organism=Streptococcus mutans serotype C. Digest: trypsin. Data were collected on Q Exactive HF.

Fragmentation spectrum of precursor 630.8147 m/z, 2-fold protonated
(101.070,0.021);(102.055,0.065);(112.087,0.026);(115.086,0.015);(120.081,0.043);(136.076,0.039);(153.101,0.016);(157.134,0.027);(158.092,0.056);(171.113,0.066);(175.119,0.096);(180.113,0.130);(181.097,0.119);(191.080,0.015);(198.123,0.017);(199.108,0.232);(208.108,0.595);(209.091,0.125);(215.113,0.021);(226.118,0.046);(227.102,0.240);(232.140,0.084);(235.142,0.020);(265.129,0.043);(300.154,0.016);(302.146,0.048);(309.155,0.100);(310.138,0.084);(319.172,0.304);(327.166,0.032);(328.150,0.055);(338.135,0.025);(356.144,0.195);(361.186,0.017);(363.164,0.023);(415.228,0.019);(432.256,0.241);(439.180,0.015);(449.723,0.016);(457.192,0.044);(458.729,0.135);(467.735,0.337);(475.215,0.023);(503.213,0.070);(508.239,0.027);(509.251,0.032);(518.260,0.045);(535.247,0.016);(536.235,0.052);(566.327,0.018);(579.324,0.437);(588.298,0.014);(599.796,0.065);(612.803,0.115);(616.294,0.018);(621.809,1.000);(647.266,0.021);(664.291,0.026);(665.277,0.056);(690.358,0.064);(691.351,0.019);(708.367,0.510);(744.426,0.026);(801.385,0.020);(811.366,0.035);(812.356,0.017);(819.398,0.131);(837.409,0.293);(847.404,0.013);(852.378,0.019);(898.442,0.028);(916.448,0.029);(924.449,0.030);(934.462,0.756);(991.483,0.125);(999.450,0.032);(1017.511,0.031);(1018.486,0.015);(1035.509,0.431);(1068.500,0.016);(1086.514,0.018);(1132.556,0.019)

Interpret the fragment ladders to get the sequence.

For precursor m/z 630.8147 and charge 2+: neutral mass 1259.615 Da.

y ions in order from the C-terminus, measured from water plus a proton (19.018):
y1 175.119: +156.101 = R
y2 232.140: +57.021 = G
y3 319.172: +87.032 = S
y4 432.256: +113.084 = L/I
y5 579.324: +147.068 = F
y6 708.367: +129.043 = E
y7 837.409: +129.042 = E
y8 934.462: +97.053 = P
y9 1035.509: +101.047 = T
y10 1132.556: +97.047 = P
End of the y ladder to MH+: 128.07 = Q

b series, read from the N-terminus, starting from a proton (1.007):
b2 226.118: +225.111 = possibly P + Q (order not shown)
b3 327.166: +101.048 = T
b(n) 1086.514: +759.348 = a gap, not read here
From the final b ion to the whole peptide (MH+ minus water): 156.10 = R

Result: QPTPEEFISGR, 1259.615 Da (calculated). The masses do not tell L from I, so that choice is not read from the ladders.

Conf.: secure, 99%
Annotated peaks: 101.070: a1 | 102.055: imm. E | 112.087: imm. R-NH3 | 120.081: imm. F | 158.092: y1-NH3 | 171.113: internal-PT-CO | 175.119: y1 | 181.097: internal-PT-H2O | 198.123: a2 | 199.108: internal-PT | 208.108: b2-H2O | 209.091: b2-NH3 | 215.113: y2-NH3 | 226.118: b2 | 227.102: internal-PE | 232.140: y2 | 302.146: y3-NH3 | 309.155: b3-H2O | 310.138: b3-NH3 | 319.172: y3 | 327.166: b3 | 328.150: internal-TPE | 338.135: internal-PEE-H2O | 356.144: internal-PEE | 415.228: y4-NH3 | 432.256: y4 | 457.192: internal-TPEE | 458.729: y8-H2O++ | 467.735: y8++ | 503.213: internal-PEEF | 509.251: y9-H2O++ | 518.260: y9++ | 535.247: b5-H2O | 536.235: b5-NH3 | 579.324: y5 | 616.294: internal-PEEFI | 621.809: parent-H2O++ | 664.291: b6-H2O | 665.277: b6-NH3 | 690.358: y6-H2O | 708.367: y6 | 811.366: b7-H2O | 819.398: y7-H2O | 837.409: y7 | 916.448: y8-H2O | 924.449: b8-H2O | 934.462: y8 | 1018.486: y9-NH3 | 1035.509: y9 | 1068.500: b10-H2O | 1086.514: b10 | 1132.556: y10